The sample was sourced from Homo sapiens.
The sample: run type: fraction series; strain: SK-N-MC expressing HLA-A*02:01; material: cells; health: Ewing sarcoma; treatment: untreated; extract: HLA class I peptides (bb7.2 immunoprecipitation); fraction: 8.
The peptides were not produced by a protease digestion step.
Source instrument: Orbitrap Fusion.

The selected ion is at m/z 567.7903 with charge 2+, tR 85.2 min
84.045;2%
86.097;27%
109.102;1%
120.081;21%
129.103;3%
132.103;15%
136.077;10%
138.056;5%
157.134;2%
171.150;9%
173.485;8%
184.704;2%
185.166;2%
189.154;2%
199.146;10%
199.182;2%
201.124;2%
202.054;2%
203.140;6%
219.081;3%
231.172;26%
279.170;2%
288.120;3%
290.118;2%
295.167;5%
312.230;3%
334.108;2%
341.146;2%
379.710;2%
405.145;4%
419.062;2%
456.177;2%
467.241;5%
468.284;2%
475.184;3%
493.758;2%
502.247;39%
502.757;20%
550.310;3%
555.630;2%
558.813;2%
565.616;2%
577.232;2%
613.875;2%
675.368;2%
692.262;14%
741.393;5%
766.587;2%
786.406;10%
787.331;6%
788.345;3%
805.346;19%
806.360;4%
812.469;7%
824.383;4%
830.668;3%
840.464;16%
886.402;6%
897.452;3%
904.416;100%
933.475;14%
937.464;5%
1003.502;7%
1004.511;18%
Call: AM[Oxidation]ADTADLVVL (very high, 99%)
PTMs: oxidation on M2
Precursor mass error: +2.0 ppm
Share of listed intensity explained: 45%
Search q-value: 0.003
Taxon: Homo sapiens
Precursor neutral mass: 1133.566 Da
Annotated peaks:
immonium L/I 86.097
y1+ 132.103
b2+ 219.081
y2+ 231.172
int ADT 288.120
b3+ 290.118
int M[Oxidation]AD 334.108
b4-CH4SO+ 341.146
b4+ 405.145
b6+ 577.232
b7+ 692.262
b8-H2O+ 787.331
b8+ 805.346
b9-H2O+ 886.402
b9+ 904.416
Likely interfering peptide: VVISSDGQFAL (2+), giving b2+ 199.146, y2+ 203.140, b3+ 312.230, b8+ 786.406, y8+ 824.383, b9+ 933.475, y9+ 937.464, b10+ 1004.511